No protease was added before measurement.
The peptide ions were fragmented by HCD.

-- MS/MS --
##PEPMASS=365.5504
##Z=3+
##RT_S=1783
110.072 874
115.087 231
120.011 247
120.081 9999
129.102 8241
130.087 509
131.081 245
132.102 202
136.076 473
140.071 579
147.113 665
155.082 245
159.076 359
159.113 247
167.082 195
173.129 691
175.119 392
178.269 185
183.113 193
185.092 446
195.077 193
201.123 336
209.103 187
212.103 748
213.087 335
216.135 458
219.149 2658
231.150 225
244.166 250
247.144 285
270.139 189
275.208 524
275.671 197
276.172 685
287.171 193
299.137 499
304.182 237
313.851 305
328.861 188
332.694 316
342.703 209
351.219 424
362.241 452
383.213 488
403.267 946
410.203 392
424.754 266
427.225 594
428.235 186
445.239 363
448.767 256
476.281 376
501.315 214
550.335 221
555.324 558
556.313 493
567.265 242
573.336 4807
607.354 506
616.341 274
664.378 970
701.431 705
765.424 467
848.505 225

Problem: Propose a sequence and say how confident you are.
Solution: FVFKPNSKK - confident

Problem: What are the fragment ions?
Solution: imm. F (120.08); y1-H2O (129.10); y1-NH3 (130.09); y1 (147.11); PN internal (212.10); SK internal (216.14); a2 (219.15); b2 (247.14); y2 (275.21); FK internal (276.17); y5(2+) (287.17); PNS internal (299.14); y6-NH3(2+) (342.70); y6(2+) (351.22); y3 (362.24); y7(2+) (424.75); y4 (476.28); y5-H2O (555.32); y5-NH3 (556.31); y5 (573.34); y6 (701.43); y7 (848.51)

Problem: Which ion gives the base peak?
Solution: At m/z 120.081: imm. F, corresponding to the immonium ion of phenylalanine.